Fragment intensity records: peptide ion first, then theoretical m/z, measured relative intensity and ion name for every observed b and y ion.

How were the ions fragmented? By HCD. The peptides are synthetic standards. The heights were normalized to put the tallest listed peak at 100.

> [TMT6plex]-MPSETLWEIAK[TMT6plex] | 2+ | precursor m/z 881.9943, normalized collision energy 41
1402.778[10%] "y10"
1387.713[1%] "b10"
1316.676[3%] "b9"
1305.725[2%] "y9"
1218.693[1%] "y8"
1203.592[15%] "b8"
1089.651[4%] "y7"
1074.549[12%] "b7"
988.603[7%] "y6"
888.470[28%] "b6"
875.519[28%] "y5"
775.386[34%] "b5"
689.440[29%] "y4"
674.338[28%] "b4"
560.397[40%] "y3"
545.295[9%] "b3"
458.263[5%] "b2"
447.313[62%] "y2"
376.276[58%] "y1"
361.211[100%] "b1"

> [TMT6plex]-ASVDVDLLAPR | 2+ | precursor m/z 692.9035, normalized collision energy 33
1113.635[11%] "b9"
1084.600[11%] "y10"
1042.598[10%] "b8"
997.568[3%] "y9"
929.514[17%] "b7"
898.499[5%] "y8"
816.430[68%] "b6"
783.472[28%] "y7"
701.403[6%] "b5"
602.335[46%] "b4"
569.377[100%] "y5"
487.308[8%] "b3"
456.293[4%] "y4"
388.239[13%] "b2"
343.209[9%] "y3"
301.207[26%] "b1"
272.172[18%] "y2"
175.119[8%] "y1"

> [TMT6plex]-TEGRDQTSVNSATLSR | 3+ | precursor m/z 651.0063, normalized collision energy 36
1163.601[50%] "y11"
1035.543[25%] "y10"
934.495[50%] "y9"
888.950[75%] "b15++"
847.463[50%] "y8"
788.892[100%] "b13++"
748.395[100%] "y7"
746.379[75%] "y14++"
738.368[75%] "b12++"
702.849[50%] "b11++"
659.333[50%] "b10++"
634.352[50%] "y6"
552.778[25%] "b8++"
547.320[25%] "y5"
476.283[25%] "y4"
460.260[50%] "b2"
394.709[100%] "b5++"
175.119[100%] "y1"

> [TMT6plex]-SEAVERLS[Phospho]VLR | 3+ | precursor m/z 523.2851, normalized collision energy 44
745.393[9%] "b5"
616.350[23%] "b4"
517.282[53%] "b3"
451.251[19%] "b6++"
446.245[38%] "b2"
387.271[8%] "y3"
317.202[8%] "b1"
288.203[29%] "y2"
175.119[100%] "y1"

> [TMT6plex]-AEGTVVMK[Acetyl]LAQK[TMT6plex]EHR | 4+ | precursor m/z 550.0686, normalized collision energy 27
1087.602[1%] "b8"
917.496[5%] "b7"
805.474[3%] "y11++"
786.456[21%] "b6"
755.940[41%] "y10++"
706.406[100%] "y9++"
687.387[62%] "b5"
675.052[2%] "b14+++"
640.885[58%] "y8++"
600.847[1%] "b9++"
588.319[34%] "b4"
555.833[56%] "y7++"
544.305[8%] "b8++"
537.318[3%] "y11+++"
504.296[21%] "y10+++"
499.291[41%] "y6++"
487.271[4%] "b3"
471.273[21%] "y9+++"
463.772[11%] "y5++"
441.220[2%] "y3"
430.250[1%] "b2"
427.593[7%] "y8+++"
399.743[3%] "y4++"
370.891[2%] "y7+++"
333.196[1%] "y6+++"
312.178[6%] "y2"
175.119[4%] "y1"

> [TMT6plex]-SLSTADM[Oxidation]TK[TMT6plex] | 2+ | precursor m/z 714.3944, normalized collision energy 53
804.430[13%] "b6"
689.403[6%] "b5"
618.366[15%] "b4"
517.318[28%] "b3"
477.323[14%] "y2"
430.286[37%] "b2"
376.276[89%] "y1"
317.202[100%] "b1"

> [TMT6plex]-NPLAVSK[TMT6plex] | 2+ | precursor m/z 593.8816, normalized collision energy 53
843.550[3%] "y6"
746.497[2%] "y5"
633.413[10%] "y4"
625.387[11%] "b4"
562.376[11%] "y3"
554.350[24%] "b3"
463.308[31%] "y2"
441.266[31%] "b2"
376.276[21%] "y1"
344.213[100%] "b1"

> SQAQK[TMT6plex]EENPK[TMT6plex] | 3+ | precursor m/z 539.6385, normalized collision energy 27
845.457[16%] "y5"
716.414[20%] "y4"
701.409[90%] "y8++"
665.890[33%] "y7++"
601.861[27%] "y6++"
587.371[51%] "y3"
572.793[22%] "b8++"
515.772[30%] "b7++"
473.328[100%] "y2"
451.251[23%] "b6++"
415.194[6%] "b4"
386.729[11%] "b5++"
376.276[15%] "y1"
294.189[6%] "y3++"
287.135[14%] "b3"
237.168[20%] "y2++"
216.098[43%] "b2"

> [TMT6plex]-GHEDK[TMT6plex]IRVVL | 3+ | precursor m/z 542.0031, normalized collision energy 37
697.419[6%] "b8++"
669.409[16%] "y9++"
668.320[53%] "b4"
647.885[3%] "b7++"
600.879[8%] "y8++"
599.424[3%] "y5"
569.835[23%] "b6++"
553.293[21%] "b3"
536.358[40%] "y7++"
513.293[33%] "b5++"
486.340[5%] "y4"
478.845[100%] "y6++"
424.251[20%] "b2"
334.664[15%] "b4++"
287.192[11%] "b1"
277.150[3%] "b3++"
231.170[13%] "y2"
212.629[5%] "b2++"
132.102[9%] "y1"

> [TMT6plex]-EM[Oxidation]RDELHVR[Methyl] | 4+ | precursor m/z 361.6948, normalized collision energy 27
578.785[2%] "b7++"
538.346[1%] "y4"
510.255[23%] "b6++"
469.762[1%] "y7++"
453.713[62%] "b5++"
425.262[44%] "y3"
391.711[7%] "y6++"
389.192[14%] "b4++"
386.192[4%] "b7+++"
362.522[17%] "y8+++"
359.213[39%] "b1"
334.198[4%] "y5++"
331.678[2%] "b3++"
313.510[4%] "y7+++"
288.203[100%] "y2"
269.677[41%] "y4++"
213.135[55%] "y3++"
189.135[20%] "y1"